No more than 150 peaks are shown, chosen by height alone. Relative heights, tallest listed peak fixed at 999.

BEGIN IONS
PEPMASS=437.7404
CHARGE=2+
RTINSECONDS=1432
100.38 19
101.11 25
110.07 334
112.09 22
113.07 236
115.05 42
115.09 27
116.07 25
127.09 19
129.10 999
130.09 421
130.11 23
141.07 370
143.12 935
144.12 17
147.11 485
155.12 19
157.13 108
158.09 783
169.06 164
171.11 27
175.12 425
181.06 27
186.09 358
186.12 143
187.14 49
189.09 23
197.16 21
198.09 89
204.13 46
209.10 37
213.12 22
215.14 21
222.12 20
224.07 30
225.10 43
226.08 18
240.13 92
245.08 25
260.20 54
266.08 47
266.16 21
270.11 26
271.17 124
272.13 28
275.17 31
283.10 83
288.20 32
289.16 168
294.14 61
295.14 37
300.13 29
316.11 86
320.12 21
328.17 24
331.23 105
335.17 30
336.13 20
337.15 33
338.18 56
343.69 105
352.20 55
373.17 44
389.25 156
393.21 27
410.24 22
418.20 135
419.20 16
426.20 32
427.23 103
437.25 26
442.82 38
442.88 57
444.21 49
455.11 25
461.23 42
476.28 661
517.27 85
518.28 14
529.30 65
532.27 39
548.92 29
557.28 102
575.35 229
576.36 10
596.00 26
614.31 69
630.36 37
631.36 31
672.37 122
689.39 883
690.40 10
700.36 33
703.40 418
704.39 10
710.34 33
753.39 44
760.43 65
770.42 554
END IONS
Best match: NANVSTIR (99%)
Formula: C35H63N13O13; Share of listed intensity explained: 35%; Bonds covered: 7 of 7; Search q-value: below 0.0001; Neutral mass: 873.466 Da
Annotated peaks:
112.09: imm. R-NH3
158.09: a2
169.06: b2-NH3
175.12: y1
186.09: b2
271.17: y2-NH3
272.13: a3
283.10: b3-NH3
288.20: y2
300.13: b3
389.25: y3
476.28: y4
575.35: y5
576.36: y5+i
672.37: y6-NH3
689.39: y6
690.40: y6+i
700.36: b7
760.43: y7

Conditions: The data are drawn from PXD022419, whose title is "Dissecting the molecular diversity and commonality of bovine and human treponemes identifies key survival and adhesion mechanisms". Recorded for this sample: material: cell pellet. For digestion, trypsin was used. The instrument was Q Exactive.